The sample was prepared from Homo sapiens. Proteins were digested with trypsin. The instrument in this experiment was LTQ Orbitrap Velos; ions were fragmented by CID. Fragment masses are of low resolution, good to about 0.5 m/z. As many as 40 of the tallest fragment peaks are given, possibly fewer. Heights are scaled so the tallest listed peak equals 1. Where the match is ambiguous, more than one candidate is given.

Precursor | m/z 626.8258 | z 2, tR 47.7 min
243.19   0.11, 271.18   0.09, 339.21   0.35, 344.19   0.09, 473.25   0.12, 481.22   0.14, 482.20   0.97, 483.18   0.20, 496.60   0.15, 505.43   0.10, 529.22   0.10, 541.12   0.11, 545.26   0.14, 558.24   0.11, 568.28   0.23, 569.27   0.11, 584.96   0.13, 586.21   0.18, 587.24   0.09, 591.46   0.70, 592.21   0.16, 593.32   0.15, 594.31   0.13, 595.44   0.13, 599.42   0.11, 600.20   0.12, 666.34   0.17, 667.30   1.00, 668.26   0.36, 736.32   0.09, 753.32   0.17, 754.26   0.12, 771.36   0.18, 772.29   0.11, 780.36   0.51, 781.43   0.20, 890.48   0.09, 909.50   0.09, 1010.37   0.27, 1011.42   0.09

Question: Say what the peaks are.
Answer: 243.19 = b_2 | 344.19 = b_3 | 473.25 = b_4 | 482.20 = y_4 | 483.18 = y_4 iso1 | 558.24 = a_5 | 568.28 = b_5-H2O | 569.27 = b_5-H2O iso1 | 586.21 = b_5 | 667.30 = y_6 | 668.26 = y_6 iso1 | 753.32 = b_7-H2O | 771.36 = b_7 | 772.29 = b_7 iso1 | 780.36 = y_7 | 781.43 = y_7 iso1 | 909.50 = y_8 | 1010.37 = y_9 | 1011.42 = y_9 iso1

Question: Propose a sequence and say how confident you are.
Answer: LETELGQPAER[Label:13C(6)15N(4)]
Conf.: 99%